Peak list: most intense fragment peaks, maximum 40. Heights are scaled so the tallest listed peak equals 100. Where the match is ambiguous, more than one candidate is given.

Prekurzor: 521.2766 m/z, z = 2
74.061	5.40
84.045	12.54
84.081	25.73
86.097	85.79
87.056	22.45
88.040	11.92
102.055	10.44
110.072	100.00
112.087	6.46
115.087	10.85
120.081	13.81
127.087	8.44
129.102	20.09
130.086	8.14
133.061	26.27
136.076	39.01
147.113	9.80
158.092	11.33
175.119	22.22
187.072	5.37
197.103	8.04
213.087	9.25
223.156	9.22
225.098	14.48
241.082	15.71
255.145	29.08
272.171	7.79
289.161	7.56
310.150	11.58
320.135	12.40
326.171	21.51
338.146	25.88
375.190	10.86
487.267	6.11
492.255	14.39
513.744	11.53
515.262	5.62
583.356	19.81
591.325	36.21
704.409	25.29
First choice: (ac)-ASHIVGYPR
Certainty: confident
PTMs: acetylation on the N-terminus
Chemical formula: C47H72N14O13
Error: -1.6 ppm
Share of listed intensity explained: 59%
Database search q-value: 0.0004
Neutral mass: 1040.539 Da
Residues whose order the peaks leave open: A1-H3, G6-Y7
Peak labels:
175.119 → y1
272.171 → y2
492.255 → y4
591.325 → y5
704.409 → y6
338.146 → b3
158.092 → y1-NH3
255.145 → y2-NH3
320.135 → b3-H2O
310.150 → a3
197.103 → internal SH-CO
225.098 → internal SH
86.097 → Imm-L/I
110.072 → Imm-H
112.087 → Imm-R-NH3
136.076 → Imm-Y

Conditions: Digestion protease: trypsin. Fragmentation was done with HCD.